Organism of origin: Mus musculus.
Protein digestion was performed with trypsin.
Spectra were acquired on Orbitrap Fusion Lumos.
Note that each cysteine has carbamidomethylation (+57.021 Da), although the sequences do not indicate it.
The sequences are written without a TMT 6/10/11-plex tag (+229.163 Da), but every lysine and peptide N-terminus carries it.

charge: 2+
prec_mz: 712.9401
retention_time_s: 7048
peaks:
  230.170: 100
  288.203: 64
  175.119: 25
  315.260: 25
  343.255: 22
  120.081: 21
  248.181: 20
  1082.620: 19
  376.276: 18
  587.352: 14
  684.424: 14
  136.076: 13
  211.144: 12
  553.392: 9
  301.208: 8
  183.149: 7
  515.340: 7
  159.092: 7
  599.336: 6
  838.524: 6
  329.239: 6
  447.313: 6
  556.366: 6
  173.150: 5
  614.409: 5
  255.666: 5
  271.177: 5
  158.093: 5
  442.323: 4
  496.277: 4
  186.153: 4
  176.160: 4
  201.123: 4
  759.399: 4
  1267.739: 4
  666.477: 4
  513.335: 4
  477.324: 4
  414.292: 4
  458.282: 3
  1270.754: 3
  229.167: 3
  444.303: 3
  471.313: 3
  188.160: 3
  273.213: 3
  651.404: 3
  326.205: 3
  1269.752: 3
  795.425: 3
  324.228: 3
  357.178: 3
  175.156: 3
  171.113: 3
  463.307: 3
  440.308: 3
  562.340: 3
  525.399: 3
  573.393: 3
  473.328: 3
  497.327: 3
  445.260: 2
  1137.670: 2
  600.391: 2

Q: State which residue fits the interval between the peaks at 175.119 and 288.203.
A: The step is 113.084; leucine or isoleucine (L/I) has residue mass 113.084 and matches it.

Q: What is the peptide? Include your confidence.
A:
1) LPLIGDAIDLR | confident

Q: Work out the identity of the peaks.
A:
m/z 158.093: y1-NH3
m/z 175.119: y1
m/z 230.170: intact tag
m/z 271.177: y2-NH3
m/z 288.203: y2
m/z 315.260: a1
m/z 324.228: int. PLI
m/z 343.255: b1
m/z 357.178: int. IGDA
m/z 440.308: b2
m/z 496.277: int. PLIGD
m/z 525.399: a3
m/z 553.392: b3
m/z 587.352: y5
m/z 666.477: b4
m/z 759.399: y7
m/z 838.524: b6
m/z 1082.620: y10
m/z 1137.670: b9

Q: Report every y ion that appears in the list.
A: y1, y2, y5, y7 and y10.

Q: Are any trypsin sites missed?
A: No site was missed.

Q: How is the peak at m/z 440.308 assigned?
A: Identity of m/z 440.308: b2 - the first 2 residues (LP), charge 1+.